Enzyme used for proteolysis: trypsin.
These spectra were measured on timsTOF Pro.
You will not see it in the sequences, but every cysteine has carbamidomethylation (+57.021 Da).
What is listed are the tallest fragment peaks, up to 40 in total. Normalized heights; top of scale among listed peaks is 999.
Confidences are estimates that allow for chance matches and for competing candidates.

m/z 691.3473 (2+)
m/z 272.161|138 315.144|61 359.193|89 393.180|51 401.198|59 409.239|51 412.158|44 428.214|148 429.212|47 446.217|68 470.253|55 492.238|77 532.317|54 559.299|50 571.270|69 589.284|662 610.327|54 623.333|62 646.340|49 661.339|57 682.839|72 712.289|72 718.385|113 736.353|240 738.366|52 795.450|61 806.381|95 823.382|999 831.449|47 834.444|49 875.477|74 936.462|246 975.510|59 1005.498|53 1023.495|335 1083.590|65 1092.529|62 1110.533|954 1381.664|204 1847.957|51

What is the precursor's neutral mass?
Neutral mass: 1380.680 Da; formula: (m/z − 1.00728) × 2.

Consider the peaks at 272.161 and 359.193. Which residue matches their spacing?
Gap of 87.032 observed, consistent with residue mass 87.032 for serine (S).

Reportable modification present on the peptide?
Modifications to report: none.

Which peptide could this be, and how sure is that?
SAISSISFPESEK, probability 0.99

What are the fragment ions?
272.161 b3, 359.193 b4, 428.214 b5-H2O, 571.270 y5-H2O, 589.284 y5, 646.340 b7, 682.839 parent-NH3 2+, 736.353 y6, 823.382 y7, 936.462 y8, 1005.498 y9-H2O, 1023.495 y9, 1092.529 y10-H2O, 1110.533 y10

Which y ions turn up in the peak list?
y5, y6, y7, y8, y9 and y10.

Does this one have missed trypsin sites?
Count: 0.

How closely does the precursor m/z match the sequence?
Calculated m/z 691.3459 implies an error of +2.0 ppm.

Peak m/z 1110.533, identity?
m/z 1110.533 is identified as y10, representing the last 10 residues (SSISFPESEK), charge 1+.